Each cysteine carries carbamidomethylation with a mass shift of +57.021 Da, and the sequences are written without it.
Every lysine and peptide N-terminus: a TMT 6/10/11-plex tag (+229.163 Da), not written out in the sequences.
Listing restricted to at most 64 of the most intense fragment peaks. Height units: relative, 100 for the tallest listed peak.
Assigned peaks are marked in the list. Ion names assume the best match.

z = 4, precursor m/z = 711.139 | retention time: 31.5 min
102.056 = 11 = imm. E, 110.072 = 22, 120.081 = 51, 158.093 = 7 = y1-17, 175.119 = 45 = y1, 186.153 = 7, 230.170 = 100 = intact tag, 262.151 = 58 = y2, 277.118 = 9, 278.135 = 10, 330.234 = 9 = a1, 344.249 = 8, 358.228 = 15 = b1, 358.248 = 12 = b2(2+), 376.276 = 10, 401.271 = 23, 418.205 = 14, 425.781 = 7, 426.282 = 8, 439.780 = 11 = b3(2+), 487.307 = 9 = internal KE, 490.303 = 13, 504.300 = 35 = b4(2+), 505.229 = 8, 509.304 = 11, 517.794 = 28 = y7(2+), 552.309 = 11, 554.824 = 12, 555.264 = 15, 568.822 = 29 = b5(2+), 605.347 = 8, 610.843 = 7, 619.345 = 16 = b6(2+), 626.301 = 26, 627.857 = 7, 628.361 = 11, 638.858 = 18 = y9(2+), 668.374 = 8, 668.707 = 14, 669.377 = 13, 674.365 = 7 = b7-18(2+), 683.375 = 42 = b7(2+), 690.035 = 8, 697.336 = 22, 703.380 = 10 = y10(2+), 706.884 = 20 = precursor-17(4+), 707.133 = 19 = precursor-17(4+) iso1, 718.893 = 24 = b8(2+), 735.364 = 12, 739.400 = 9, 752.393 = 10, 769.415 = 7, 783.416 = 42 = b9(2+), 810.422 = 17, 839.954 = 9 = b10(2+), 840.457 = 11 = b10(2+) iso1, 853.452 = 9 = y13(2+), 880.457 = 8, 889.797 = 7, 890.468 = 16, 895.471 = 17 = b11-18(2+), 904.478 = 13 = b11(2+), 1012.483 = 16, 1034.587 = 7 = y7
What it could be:
1. QKYEETQAELEASQKESR | 99%
Mods: only the fixed ones | Formula: C113[13C]12H204N29[15N]3O42 | Calculated monoisotopic mass: 2840.5125 Da | Species: Mus musculus

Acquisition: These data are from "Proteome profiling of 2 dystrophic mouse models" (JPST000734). The specimen is from Mus musculus. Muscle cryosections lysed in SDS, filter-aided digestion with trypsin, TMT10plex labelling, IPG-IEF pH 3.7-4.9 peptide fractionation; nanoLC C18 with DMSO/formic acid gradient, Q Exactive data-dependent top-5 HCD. The sample: strain: C57BL/6 background; material: tibialis anterior muscle; health: mixed: healthy and Duchenne muscular dystrophy models; time: 16 weeks of age; multiplexed genotypes: wild type, mdx, mdx52 (3 mice each); fraction: IEF fraction 64. Digestion: trypsin. The fragmentation method was HCD, and the measurements were made on Q Exactive.